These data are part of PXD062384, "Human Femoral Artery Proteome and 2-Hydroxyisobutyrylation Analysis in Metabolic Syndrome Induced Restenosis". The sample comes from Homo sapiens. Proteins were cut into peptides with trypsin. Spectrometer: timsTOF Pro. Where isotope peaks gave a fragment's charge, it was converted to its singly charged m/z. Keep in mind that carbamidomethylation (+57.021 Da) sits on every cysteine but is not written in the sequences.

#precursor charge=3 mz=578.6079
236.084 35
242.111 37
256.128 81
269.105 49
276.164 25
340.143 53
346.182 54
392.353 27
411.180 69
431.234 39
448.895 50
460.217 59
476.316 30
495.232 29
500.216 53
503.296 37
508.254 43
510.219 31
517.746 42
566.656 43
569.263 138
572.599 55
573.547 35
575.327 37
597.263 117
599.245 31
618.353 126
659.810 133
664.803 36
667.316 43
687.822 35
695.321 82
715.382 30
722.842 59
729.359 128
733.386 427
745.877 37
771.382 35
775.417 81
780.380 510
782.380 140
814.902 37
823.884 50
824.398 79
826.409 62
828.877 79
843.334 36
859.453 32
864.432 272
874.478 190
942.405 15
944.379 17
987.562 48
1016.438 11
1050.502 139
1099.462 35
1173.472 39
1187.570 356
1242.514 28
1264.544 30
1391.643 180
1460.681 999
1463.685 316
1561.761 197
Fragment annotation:
- 276.164: y2 +TR
- 618.353: y6
- 733.386: y7 +D
- 864.432: y8 +M
- 1050.502: y9 +W
- 1187.570: y10 +H
- 659.810: y11++ +M
- 695.321: y12++ +A
- 1460.681: y13 +A
- 780.380: y14++ +V
- 823.884: y15++ +S
- 1173.472: b11
- 715.382: y7-H2O
- 771.382: y14-H2O++
- 814.902: y15-H2O++
- 256.128: b3-H2O
- 1242.514: b12-H2O
- 572.599: p-H2O+++
- 269.105: internal MH
- 340.143: internal AMH
- 411.180: internal AAMH
Best match: SSVAAMHWMDGSVVTR [0.99]
Theoretical neutral mass: 1732.8025 Da; Backbone bonds with an ion: 12 of 15; Protein match: Vitamin K-dependent protein Z (PROZ, P22891); Location: 344-359; Organism: Homo sapiens; Order not fixed by the main ion series: S12-V14, T15-R16